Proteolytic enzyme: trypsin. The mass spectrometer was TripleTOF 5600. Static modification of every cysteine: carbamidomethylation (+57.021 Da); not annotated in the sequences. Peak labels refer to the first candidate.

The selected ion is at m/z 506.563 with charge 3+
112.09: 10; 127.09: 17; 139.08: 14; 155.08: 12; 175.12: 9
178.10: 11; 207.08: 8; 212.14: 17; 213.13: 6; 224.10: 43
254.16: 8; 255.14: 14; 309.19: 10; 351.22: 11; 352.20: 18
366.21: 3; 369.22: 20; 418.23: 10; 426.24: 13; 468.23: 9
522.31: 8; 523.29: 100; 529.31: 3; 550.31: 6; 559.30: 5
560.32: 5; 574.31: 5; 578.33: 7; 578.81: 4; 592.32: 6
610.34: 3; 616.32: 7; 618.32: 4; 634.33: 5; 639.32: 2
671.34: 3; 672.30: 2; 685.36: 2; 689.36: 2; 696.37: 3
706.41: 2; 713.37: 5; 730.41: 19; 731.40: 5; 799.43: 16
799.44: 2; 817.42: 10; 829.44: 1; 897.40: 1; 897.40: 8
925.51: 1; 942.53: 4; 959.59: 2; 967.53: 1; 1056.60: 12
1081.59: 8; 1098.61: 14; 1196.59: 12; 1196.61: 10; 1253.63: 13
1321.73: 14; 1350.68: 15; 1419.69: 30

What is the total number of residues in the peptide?
Residues: 13.

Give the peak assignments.
523.29: y5 | 224.10: b3-H3PO4 | 369.22: y3 | 730.41: b7-H3PO4 | 352.20: y3-NH3 | 127.09: PG-CO internal | 1350.68: y12 | 255.14: y2-NH3 | 1098.61: y10-H3PO4 | 1253.63: y11 | 426.24: y4 | 155.08: PG internal | 112.09: R-NH3 immonium | 1196.61: y10 | 175.12: y1 | 254.16: y2-H2O | 897.40: b8-H3PO4 | 578.33: y11-H3PO4++ | 592.32: y6-H3PO4 | 574.31: b6-H3PO4 | 672.30: b6

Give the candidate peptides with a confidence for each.
S(+79.97)PGPPRRS(+79.97)PGPPR (prob. 99%)

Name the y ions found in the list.
y1, y3, y4, y5, y10, y11 and y12.

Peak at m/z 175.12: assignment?
Peak at m/z 175.12, assigned y1: the last residue (R), charge 1+.

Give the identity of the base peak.
m/z 523.29 is labelled y5, which refers to the last 5 residues (PGPPR), charge 1+.

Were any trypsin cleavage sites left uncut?
2, after R6 and R7.